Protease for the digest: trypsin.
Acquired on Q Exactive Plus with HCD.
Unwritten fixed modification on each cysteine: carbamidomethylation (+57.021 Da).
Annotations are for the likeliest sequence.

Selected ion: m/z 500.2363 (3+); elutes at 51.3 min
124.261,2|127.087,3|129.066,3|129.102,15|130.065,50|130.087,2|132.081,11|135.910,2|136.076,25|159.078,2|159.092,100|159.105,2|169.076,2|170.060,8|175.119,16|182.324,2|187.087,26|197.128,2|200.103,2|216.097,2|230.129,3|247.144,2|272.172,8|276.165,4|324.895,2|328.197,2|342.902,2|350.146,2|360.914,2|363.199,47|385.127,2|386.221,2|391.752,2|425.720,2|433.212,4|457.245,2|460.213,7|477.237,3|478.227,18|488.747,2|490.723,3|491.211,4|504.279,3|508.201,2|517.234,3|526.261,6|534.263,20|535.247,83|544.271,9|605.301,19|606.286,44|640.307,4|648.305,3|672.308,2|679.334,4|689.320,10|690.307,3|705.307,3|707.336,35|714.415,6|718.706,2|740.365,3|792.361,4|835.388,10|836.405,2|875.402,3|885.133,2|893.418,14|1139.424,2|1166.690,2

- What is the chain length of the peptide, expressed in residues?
  13 residues.

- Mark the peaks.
  175.119  y1
276.165  y2
363.199  y3
478.227  y4
535.247  y5
606.286  y6
792.361  y7
328.197  b3
457.245  b4
544.271  b5
707.336  b6
893.418  b7
460.213  y4-H2O
517.234  y5-H2O
526.261  b5-H2O
689.320  b6-H2O
690.307  b6-NH3
875.402  b7-H2O
129.066  internal AG
200.103  internal AQ
508.201  internal QESY
136.076  immonium Y
159.092  immonium W

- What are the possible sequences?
  #1 KAQESYWAGN[Deamidated]STR, probability 98%

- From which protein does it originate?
  5-methyltetrahydropteroyltriglutamate--homocysteine methyltransferase (metE, Q8X8L5, Escherichia coli), residues 21 to 33.

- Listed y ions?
  y1, y2, y3, y4, y5, y6 and y7.